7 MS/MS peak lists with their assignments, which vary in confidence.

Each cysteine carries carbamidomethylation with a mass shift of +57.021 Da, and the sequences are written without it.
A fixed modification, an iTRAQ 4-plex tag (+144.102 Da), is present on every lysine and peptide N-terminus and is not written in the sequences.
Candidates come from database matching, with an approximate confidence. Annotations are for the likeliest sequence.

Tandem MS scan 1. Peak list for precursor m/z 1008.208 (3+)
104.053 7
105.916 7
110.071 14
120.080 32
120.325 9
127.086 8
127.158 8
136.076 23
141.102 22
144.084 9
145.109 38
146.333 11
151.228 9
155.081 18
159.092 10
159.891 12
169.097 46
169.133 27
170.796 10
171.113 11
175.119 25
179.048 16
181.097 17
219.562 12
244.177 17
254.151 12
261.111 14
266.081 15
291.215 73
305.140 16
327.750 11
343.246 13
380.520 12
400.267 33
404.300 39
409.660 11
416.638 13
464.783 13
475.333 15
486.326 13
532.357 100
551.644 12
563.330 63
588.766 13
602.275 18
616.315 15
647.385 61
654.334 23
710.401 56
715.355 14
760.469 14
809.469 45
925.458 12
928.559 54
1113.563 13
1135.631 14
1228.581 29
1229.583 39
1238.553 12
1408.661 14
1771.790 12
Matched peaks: y4 532.36, y1 291.22, b4 563.33, y5 647.39, b5 710.40, y8 928.56, int(PA) 169.10, b6 809.47, b10 M+1 1229.58, y2 404.30, cleaved tag 145.11, b3 400.27, immonium F 120.08, b10 1228.58, immonium Y 136.08, int(PA-CO) 141.10, int(GP) 155.08, b1 244.18, y3 475.33, y6 760.47, b12-H2O 1408.66, b9 1113.56, b2 343.25, y8^2+ 464.78, int(GPV) 254.15, int(GI) 171.11, int(GP-CO) 127.09, immonium M 104.05
Best candidate: VVGYFVSGCDPTIMGIGPVPAIN[+0.9840]GALK isolated at M+1 (confidence 0.90)
Protein: 3-ketoacyl-CoA thiolase, mitochondrial (Acaa2, Q8BWT1)
Neutral mass: 3021.602 Da (M+1 peak)
Residues whose order the peaks leave open: S7-C9, P11-V19, P20-A21

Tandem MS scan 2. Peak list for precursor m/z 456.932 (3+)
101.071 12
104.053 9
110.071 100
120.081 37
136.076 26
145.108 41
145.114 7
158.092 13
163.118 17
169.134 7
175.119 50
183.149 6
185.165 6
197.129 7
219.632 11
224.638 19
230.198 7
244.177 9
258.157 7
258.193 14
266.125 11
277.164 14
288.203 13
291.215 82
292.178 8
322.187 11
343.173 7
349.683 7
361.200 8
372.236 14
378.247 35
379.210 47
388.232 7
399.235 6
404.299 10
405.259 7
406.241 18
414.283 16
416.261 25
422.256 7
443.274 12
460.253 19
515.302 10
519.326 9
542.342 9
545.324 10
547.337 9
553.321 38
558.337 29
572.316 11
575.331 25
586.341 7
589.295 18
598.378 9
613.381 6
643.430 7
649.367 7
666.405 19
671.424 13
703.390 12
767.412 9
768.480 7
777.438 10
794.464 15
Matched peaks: immonium H 110.07, y1 175.12, b2 379.21, cleaved tag 145.11, y4 553.32, immonium F 120.08, b4 575.33, y3 416.26, y5 666.41, y6 794.46, y4^2+ 277.16, y1-NH3 158.09, y2 288.20, immonium Q 101.07, b5 703.39, int(HQ) 266.13, y6-NH3 777.44, a4 547.34, b1 292.18, b2-H2O 361.20, int(PV-CO) 169.13, int(PV) 197.13, y3-NH3 399.24
Best candidate: FSPVQLHQLR (confidence 0.99)
Protein: SWI/SNF-related matrix-associated actin-dependent regulator of chromatin subfamily A member 2 (Smarca2, Q6DIC0)
Neutral mass: 1367.774 Da
Residues whose order the peaks leave open: P3-V4

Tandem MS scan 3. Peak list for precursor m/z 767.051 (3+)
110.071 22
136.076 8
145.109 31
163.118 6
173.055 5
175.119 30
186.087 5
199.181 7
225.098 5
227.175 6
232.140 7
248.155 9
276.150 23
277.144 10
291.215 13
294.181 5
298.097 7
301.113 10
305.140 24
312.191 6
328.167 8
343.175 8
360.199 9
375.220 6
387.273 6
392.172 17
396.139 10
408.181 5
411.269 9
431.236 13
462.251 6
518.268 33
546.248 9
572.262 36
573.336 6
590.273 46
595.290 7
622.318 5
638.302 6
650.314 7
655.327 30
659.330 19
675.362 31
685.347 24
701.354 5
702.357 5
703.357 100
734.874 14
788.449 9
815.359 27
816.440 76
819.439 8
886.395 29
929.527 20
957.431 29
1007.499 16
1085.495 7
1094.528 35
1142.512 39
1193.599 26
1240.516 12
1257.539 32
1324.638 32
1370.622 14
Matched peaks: b5 703.36, b6 816.44, b4 590.27, y11 1142.51, b4-H2O 572.26, y5 518.27, y12 1257.54, cleaved tag 145.11, a5 675.36, y1 175.12, y6 655.33, y8 886.40, y9 957.43, y7 815.36, b5-H2O 685.35, b1 305.14, immonium H 110.07, b7 929.53, b2 392.17, y13 1370.62, y4 431.24, y12-NH3 1240.52, a1 277.14, int(N[+0.9840]GQ) 301.11, a6 788.45, y3 360.20, y3-NH3 343.18, y6^2+ 328.17, int(LL-CO) 199.18, y2 232.14, int(CH) 298.10, y10 1085.50, int(PTL) 312.19, y6-NH3 638.30, int(LL) 227.18, int(HS) 225.10, int(PTL-H2O) 294.18, int(GQ) 186.09, y7^2+ 408.18, int(N[+0.9840]G) 173.06
Best candidate: CSPTLLLLN[+0.9840]GQAACHSAQGR (confidence 0.90)
Protein: Coatomer subunit epsilon (Cope, O89079)
Neutral mass: 2298.131 Da
Residues whose order the peaks leave open: P3-T4

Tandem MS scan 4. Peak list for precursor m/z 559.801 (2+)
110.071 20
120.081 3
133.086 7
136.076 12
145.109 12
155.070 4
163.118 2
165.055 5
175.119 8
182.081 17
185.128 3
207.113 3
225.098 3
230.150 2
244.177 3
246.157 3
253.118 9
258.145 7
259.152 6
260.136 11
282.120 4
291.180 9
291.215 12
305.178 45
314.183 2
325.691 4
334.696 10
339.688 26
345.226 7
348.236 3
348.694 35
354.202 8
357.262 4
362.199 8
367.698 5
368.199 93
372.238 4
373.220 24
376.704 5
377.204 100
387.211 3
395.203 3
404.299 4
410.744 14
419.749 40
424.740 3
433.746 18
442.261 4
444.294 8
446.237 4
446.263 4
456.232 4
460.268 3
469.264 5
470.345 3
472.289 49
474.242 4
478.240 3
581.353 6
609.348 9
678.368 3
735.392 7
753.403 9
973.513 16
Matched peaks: b6^2+ 377.20, b6-H2O^2+ 368.20, b3 472.29, b4^2+ 305.18, b5^2+ 348.69, b5-H2O^2+ 339.69, b2 373.22, immonium H 110.07, b7^2+ 433.75, y1 182.08, cleaved tag 145.11, immonium Y 136.08, b1 260.14, b6 753.40, b4 609.35, y2 253.12, a3 444.29, b6-H2O 735.39, a2 345.23, int(SGL) 258.15, a4 581.35, b8^2+ 469.26, int(HSG) 282.12, int(HS) 225.10, b7-H2O^2+ 424.74, int(HSGL) 395.20, b5-H2O 678.37, int(LA) 185.13
Best candidate: DIVHSGLAY (confidence 0.99)
Protein: Glutamate dehydrogenase 1, mitochondrial (Glud1, P26443)
Neutral mass: 1117.587 Da
Residues whose order the peaks leave open: none

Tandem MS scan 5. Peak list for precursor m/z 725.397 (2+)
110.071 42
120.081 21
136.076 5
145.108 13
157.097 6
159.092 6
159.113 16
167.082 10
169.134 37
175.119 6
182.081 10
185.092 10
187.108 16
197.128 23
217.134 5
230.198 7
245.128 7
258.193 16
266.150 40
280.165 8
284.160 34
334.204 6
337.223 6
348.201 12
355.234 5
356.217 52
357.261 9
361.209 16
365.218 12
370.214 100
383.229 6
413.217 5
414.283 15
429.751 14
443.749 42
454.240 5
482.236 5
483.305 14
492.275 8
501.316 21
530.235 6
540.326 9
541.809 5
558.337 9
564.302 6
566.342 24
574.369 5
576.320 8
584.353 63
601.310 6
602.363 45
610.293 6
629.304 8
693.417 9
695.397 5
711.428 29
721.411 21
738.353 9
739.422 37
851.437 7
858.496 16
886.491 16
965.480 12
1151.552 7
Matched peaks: b6^2+ 370.21, b5-H2O 584.35, b5 602.36, immonium H 110.07, b7^2+ 443.75, int(PVS-H2O) 266.15, b6 739.42, int(PV-CO) 169.13, int(PVS) 284.16, a6 711.43, int(PV) 197.13, immonium F 120.08, b4 501.32, b6-H2O 721.41, int(VS-CO) 159.11, b7 886.49, b6-H2O^2+ 361.21, a7 858.50, int(VS) 187.11, b1 258.19, b3 414.28, b4-H2O 483.31, cleaved tag 145.11, y1 182.08, b2 357.26, b10-H2O^2+ 576.32, b8^2+ 492.28, int(FP) 245.13, a1 230.20, int(PVSV) 383.23, y5 564.30, int(VG) 157.10, b9^2+ 541.81, immonium Y 136.08, a5 574.37, int(FP-CO) 217.13
Best candidate: IVGSTHFPVSVY (confidence 0.99)
Protein: Zona pellucida-binding protein 1 (Zpbp, Q62522)
Neutral mass: 1448.779 Da
Residues whose order the peaks leave open: S10-V11

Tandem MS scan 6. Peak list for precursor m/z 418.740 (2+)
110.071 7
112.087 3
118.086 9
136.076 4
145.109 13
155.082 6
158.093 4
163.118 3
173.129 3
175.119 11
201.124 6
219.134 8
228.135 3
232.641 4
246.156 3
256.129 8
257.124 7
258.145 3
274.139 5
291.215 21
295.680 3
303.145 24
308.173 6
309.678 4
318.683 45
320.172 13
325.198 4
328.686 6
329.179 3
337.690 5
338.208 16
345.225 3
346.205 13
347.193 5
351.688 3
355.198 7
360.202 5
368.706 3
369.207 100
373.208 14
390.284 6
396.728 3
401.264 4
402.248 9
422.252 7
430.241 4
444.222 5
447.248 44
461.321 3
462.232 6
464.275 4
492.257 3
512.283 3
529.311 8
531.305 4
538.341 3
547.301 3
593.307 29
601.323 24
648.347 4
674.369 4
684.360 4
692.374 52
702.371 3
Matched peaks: none
Best candidate: unknown
Neutral mass: 835.465 Da

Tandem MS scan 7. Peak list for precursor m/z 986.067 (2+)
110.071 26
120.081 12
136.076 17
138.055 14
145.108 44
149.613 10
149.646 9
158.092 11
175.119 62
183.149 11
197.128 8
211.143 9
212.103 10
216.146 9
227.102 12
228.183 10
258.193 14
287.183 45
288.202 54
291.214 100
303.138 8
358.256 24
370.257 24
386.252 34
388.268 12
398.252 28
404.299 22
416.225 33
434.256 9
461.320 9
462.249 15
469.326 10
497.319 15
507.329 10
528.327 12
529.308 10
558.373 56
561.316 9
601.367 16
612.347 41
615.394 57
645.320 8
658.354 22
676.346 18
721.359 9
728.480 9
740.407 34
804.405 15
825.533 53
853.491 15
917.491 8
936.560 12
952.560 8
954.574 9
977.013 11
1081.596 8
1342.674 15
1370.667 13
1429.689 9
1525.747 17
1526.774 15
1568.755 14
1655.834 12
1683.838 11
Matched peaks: y1 291.21, y5 615.39, y4 558.37, y7 825.53, cleaved tag 145.11, b5-CH4SO 612.35, b6-CH4SO 740.41, b3-CH4SO 398.25, y2 404.30, b5 676.35, b4-CH4SO 497.32, b6 804.41, b3 462.25, b7-CH4SO 853.49, y8-H2O 936.56, int(GPG) 212.10, y6 728.48, b4 561.32, y8 954.57, y3 461.32, a3 434.26, b7 917.49, b8-CH4SO 952.56, b9-CH4SO 1081.60
Best candidate: M[+15.9949]GLVDQLVEPLGPGIK isolated at M+1 (confidence 0.99)
Protein: Trifunctional enzyme subunit alpha, mitochondrial (Hadha, Q8BMS1)
Neutral mass: 1970.119 Da (M+1 peak)
Residues whose order the peaks leave open: M1-L3

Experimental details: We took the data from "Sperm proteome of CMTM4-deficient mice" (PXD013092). Sample species: Mus musculus. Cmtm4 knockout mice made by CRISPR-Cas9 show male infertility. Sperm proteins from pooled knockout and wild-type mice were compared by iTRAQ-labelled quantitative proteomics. Sample conditions: material: sperm; itraq mix: Cmtm4 knockout and wild type. Protease: trypsin. Tandem mass spectra were obtained on Q Exactive.